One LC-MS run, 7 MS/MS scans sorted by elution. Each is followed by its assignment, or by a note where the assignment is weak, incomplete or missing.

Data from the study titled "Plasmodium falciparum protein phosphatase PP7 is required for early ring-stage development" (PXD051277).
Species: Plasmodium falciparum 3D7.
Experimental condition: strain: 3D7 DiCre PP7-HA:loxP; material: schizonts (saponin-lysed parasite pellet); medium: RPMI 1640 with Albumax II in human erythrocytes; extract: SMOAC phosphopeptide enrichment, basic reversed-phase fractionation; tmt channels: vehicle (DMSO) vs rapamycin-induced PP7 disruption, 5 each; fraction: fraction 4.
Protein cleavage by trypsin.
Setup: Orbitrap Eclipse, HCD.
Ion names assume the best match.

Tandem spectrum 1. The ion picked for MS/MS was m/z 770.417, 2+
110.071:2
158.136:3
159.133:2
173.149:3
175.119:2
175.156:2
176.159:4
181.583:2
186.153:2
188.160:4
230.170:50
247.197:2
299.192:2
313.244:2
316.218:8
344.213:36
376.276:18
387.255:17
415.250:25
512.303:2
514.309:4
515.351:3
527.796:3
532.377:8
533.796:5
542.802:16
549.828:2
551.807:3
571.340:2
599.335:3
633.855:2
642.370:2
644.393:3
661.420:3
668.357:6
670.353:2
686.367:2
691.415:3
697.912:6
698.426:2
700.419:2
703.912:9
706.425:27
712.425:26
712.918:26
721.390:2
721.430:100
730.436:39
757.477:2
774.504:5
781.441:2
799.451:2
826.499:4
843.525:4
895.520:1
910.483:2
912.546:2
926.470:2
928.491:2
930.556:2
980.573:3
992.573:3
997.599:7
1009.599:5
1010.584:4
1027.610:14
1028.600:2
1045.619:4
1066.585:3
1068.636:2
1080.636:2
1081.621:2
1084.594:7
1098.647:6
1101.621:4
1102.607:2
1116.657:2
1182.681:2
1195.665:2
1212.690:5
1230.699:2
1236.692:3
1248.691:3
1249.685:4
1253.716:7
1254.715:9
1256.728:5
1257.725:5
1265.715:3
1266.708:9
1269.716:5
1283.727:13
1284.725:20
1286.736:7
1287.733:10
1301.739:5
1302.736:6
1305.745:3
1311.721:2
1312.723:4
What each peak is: tag ion 230.17 | a1 316.22 | b1 344.21 | y1 376.28 | a2 387.26 | b2 415.25 | b3 512.30 | y7-H3PO4++ 514.31 | y2-NH3 515.35 | y2 532.38 | b8-H3PO4++ 533.80 | y8-H3PO4++ 549.83 | a4 571.34 | b4 599.34 | y3-NH3 644.39 | y3 661.42 | b5-H3PO4 668.36 | parent-H3PO4++ 721.43 | y4-NH3 757.48 | y4 774.50 | b6-H3PO4 781.44 | y5-H3PO4 843.53 | b7-H3PO4 910.48 | y6-H3PO4 930.56 | y7-H3PO4 1027.61 | b8-H3PO4 1066.59 | y8-H3PO4 1098.65
Peptide: [TMT6plex]-NAPSS[Phospho]IERK[TMT6plex]
P(correct): 95%
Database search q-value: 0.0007; Neutral mass: 1538.819 Da

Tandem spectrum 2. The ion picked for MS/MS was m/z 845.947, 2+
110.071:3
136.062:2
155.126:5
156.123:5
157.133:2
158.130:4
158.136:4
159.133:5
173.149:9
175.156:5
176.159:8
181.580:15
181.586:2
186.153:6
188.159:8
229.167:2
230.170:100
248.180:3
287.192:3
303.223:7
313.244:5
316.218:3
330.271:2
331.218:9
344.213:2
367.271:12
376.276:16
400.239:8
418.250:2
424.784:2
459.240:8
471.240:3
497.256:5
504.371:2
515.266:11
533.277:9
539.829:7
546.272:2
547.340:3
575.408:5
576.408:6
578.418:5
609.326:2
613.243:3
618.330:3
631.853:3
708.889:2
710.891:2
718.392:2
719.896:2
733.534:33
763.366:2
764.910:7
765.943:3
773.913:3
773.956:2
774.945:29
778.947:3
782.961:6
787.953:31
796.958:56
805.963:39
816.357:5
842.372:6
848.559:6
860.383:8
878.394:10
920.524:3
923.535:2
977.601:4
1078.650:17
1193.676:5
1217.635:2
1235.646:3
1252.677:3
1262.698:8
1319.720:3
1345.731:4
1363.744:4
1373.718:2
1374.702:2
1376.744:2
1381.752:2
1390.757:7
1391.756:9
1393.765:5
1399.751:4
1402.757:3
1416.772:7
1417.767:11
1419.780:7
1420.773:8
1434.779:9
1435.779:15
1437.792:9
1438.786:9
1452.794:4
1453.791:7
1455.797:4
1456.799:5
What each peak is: tag ion 230.17 | a1 303.22 | b1 331.22 | y1 376.28 | b2-H3PO4 400.24 | b3-H3PO4 515.27 | y5++ 539.83 | b7-H3PO4++ 609.33 | b3 613.24 | y7-H3PO4++ 631.85 | y2 733.53 | parent-H3PO4++ 796.96 | y3 848.56 | b6-H3PO4 860.38 | y4 977.60 | y5 1078.65 | y6 1193.68 | b7-H3PO4 1217.64 | y7-H3PO4 1262.70
Peptide: [TMT6plex]-TS[Phospho]DTEDK[TMT6plex]K[TMT6plex]
P(correct): 99%
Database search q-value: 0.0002; Neutral mass: 1689.879 Da

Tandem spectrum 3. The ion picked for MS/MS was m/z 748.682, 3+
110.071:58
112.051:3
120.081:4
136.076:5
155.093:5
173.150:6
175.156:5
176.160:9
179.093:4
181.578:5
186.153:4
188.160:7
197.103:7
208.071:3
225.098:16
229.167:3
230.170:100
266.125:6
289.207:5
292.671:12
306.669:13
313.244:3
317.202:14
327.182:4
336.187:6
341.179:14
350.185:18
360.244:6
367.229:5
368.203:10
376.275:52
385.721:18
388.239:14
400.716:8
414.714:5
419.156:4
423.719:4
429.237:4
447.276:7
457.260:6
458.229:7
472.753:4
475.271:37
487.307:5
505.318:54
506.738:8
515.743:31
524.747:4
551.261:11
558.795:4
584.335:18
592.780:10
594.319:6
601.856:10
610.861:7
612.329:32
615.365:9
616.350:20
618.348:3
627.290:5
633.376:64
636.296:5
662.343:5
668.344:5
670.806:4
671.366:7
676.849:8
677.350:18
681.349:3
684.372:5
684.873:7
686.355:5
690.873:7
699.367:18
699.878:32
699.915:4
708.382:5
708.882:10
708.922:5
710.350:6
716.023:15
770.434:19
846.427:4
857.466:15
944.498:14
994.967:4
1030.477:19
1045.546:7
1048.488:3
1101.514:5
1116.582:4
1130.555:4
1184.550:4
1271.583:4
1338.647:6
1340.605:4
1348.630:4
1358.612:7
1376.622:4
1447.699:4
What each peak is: imm H 110.07 | imm F 120.08 | internal SH-CO 197.10 | internal SH 225.10 | tag ion 230.17 | internal HQ 266.13 | a1 289.21 | b4++ 306.67 | b1 317.20 | b5-H2O++ 341.18 | b5++ 350.19 | a2 360.24 | y1 376.28 | y4++ 385.72 | b2 388.24 | b6-H2O++ 414.71 | b6++ 423.72 | y5++ 429.24 | a3 447.28 | b3-H2O 457.26 | b7-H3PO4++ 458.23 | y6++ 472.75 | b3 475.27 | y2-H2O 487.31 | y2 505.32 | b8-H3PO4++ 515.74 | b9-H3PO4++ 551.26 | y8++ 558.80 | a4 584.34 | b4-H2O 594.32 | b4 612.33 | y3-H2O 615.37 | y3-NH3 616.35 | y3 633.38 | a5 671.37 | b5-H2O 681.35 | b5 699.37 | parent-H3PO4+++ 716.02 | y4 770.43 | b6 846.43 | y5 857.47 | y6 944.50 | b8-H3PO4 1030.48 | y7 1045.55 | b9-H3PO4 1101.51 | y8 1116.58 | b12-H3PO4 1376.62 | y11-H3PO4 1447.70
Peptide: [TMT6plex]-SASHSFS[Phospho]DATSSHQEK[TMT6plex]
P(correct): 98%
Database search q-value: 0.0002; Neutral mass: 2243.024 Da

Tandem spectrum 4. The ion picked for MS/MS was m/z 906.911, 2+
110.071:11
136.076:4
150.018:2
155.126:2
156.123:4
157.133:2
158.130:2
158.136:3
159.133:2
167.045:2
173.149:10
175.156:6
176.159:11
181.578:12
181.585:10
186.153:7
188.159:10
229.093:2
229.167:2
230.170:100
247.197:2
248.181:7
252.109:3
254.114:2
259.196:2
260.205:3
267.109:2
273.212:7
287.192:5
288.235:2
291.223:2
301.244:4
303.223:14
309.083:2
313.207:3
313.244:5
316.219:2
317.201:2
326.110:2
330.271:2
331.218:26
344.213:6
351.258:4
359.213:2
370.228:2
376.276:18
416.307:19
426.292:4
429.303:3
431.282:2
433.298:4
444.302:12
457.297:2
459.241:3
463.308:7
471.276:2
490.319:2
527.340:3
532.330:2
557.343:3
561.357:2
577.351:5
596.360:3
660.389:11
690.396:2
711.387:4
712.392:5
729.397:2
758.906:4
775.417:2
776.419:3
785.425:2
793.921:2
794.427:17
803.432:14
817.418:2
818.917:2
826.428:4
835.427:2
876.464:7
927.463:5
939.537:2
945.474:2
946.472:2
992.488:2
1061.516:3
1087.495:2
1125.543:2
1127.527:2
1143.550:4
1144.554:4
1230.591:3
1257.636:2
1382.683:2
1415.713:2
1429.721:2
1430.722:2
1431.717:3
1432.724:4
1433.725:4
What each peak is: tag ion 230.17 | a1 303.22 | b1 331.22 | y1 376.28 | a2 416.31 | b2-H2O 426.29 | b2 444.30 | y2 463.31 | b3-CH4SO 527.34 | y3 577.35 | y4-CH4SO 660.39 | y5-CH4SO 775.42 | y6-CH4SO 876.46
Peptide: [TMT6plex]-TIM[Oxidation]S[Phospho]DTDM[Oxidation]NSK[TMT6plex]
P(correct): 70%
Alternative assignments: [TMT6plex]-TIM[Oxidation]SDT[Phospho]DM[Oxidation]NSK[TMT6plex] (prob. 30%)
The peaks do not settle the modification site.
Neutral mass: 1811.807 Da

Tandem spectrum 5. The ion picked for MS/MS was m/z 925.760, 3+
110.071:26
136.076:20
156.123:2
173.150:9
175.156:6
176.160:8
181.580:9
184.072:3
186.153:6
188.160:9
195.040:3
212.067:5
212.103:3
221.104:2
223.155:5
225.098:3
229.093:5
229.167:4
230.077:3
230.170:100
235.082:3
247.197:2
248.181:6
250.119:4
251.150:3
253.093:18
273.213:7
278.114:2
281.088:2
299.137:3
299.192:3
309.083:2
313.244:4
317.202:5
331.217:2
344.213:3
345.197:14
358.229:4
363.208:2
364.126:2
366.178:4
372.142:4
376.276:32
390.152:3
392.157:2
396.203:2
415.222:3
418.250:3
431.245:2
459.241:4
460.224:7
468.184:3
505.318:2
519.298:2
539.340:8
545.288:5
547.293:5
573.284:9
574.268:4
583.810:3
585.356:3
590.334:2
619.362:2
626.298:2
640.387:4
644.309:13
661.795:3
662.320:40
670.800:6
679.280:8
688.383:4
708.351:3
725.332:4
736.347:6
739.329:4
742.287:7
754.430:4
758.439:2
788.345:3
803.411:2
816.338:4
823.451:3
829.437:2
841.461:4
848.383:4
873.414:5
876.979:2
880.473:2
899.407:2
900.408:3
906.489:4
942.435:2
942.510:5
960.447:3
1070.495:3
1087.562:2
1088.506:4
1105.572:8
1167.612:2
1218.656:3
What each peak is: imm H 110.07 | imm Y 136.08 | tag ion 230.17 | internal PNS 299.14 | b1 317.20 | internal DHI 366.18 | y1 376.28 | internal HDH 390.15 | b2 418.25 | internal SQHD 468.18 | a3 519.30 | y2 539.34 | b3 547.29 | y3 640.39 | b4-H2O 644.31 | b10-H2O++ 661.80 | b4 662.32 | b10++ 670.80 | internal PNSQHD 679.28 | b11++ 739.33 | y4 754.43 | y5-H2O 823.45 | y5 841.46 | b6 873.41 | y12-H2O++ 899.41 | b7-H2O 942.44 | y6 942.51 | b7 960.45 | b8-H2O 1070.50 | b8 1088.51
Peptide: [TMT6plex]-STEDPNSQHDHIY[Phospho]TSNTYK[TMT6plex]
P(correct): 40%
Alternative assignments: [TMT6plex]-STEDPNS[Phospho]QHDHIYTSNTYK[TMT6plex] (prob. 30%); [TMT6plex]-STEDPNSQHDHIYT[Phospho]SNTYK[TMT6plex] (prob. 20%); [TMT6plex]-STEDPNSQHDHIYTS[Phospho]NTYK[TMT6plex] (prob. 5%)
The peaks do not settle the modification site.
Neutral mass: 2774.258 Da

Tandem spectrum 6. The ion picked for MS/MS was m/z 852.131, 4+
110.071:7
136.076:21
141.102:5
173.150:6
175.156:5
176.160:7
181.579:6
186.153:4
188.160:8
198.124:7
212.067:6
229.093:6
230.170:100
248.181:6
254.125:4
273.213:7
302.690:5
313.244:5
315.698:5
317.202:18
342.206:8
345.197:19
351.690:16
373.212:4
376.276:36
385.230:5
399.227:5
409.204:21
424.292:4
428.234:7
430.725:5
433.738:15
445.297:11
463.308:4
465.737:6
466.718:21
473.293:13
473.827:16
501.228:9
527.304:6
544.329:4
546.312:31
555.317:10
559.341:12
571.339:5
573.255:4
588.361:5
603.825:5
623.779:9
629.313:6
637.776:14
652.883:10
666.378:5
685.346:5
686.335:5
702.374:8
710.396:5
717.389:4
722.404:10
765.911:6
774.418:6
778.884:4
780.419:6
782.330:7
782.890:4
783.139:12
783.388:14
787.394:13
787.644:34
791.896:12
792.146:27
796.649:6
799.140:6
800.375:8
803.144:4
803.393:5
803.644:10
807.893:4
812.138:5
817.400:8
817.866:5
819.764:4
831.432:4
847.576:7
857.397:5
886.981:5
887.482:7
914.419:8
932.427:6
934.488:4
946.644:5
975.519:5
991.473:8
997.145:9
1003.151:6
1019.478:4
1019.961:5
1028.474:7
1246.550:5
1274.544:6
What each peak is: imm Y 136.08 | tag ion 230.17 | b1 317.20 | b4++ 351.69 | y1 376.28 | b5++ 409.20 | y3++ 424.29 | b6++ 466.72 | y4++ 473.83 | b7-H3PO4++ 501.23 | b9-H3PO4++ 573.26 | y6++ 588.36 | b10-H3PO4++ 637.78 | y7++ 652.88 | b4-NH3 685.35 | b4 702.37 | y8++ 710.40 | y9-NH3++ 765.91 | y9++ 774.42 | b5-NH3 800.38 | b5 817.40 | y3 847.58 | y12-H3PO4++ 886.98 | y12-H3PO4++ iso1 887.48 | b6-H2O 914.42 | b6 932.43 | y4 946.64 | b10-H3PO4 1274.54
Peptide: [TMT6plex]-SRNDDDS[Phospho]SGEYGS[Phospho]VQDENDVNK[TMT6plex]K[TMT6plex]
P(correct): 80%
Alternative assignments: [TMT6plex]-SRNDDDSS[Phospho]GEYGS[Phospho]VQDENDVNK[TMT6plex]K[TMT6plex] (prob. 10%); [TMT6plex]-SRNDDDS[Phospho]SGEY[Phospho]GSVQDENDVNK[TMT6plex]K[TMT6plex] (prob. 5%)
The peaks do not settle the modification site.
Neutral mass: 3404.495 Da

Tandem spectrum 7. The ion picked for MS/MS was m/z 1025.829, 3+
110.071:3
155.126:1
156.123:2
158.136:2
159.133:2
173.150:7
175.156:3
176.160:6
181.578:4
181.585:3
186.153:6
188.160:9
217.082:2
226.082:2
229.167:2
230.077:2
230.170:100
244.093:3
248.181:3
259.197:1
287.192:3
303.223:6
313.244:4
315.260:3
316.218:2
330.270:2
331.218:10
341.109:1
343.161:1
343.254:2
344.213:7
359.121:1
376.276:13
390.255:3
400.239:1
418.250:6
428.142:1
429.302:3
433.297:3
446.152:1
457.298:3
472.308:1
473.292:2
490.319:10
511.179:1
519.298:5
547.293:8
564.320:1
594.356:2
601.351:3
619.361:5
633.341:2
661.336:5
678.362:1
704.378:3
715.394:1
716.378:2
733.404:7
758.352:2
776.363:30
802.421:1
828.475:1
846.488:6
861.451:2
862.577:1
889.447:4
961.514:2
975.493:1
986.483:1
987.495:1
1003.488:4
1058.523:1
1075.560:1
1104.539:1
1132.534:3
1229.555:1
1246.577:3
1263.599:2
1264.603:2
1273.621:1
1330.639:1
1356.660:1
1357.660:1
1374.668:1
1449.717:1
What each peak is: tag ion 230.17 | a1 303.22 | b1 331.22 | internal END-H2O 341.11 | internal NDI 343.16 | internal END 359.12 | y1 376.28 | a2 390.26 | b2-H2O 400.24 | b2 418.25 | internal SEND 446.15 | y2-H2O 472.31 | y2-NH3 473.29 | y2 490.32 | a3 519.30 | b3 547.29 | y3-H2O 601.35 | y3 619.36 | a4 633.34 | b4 661.34 | y4-H2O 715.39 | y4-NH3 716.38 | y4 733.40 | b5-H2O 758.35 | b5 776.36 | b10++ 802.42 | y5-H2O 828.48 | y5 846.49 | a6 861.45 | b6 889.45 | y6 961.51 | a7 975.49 | b7 1003.49 | y7-NH3 1058.52 | y7 1075.56 | a8 1104.54 | b8 1132.53 | b9-NH3 1229.56 | b9 1246.58 | y9-H3PO4 1273.62 | y10-H3PO4 1374.67
Peptide: [TMT6plex]-TSENDINENK[TMT6plex]TS[Phospho]ENDINENK[TMT6plex]
P(correct): 80%
Alternative assignments: [TMT6plex]-TSENDINENK[TMT6plex]T[Phospho]SENDINENK[TMT6plex] (prob. 20%)
The peaks do not settle the modification site.
Neutral mass: 3074.465 Da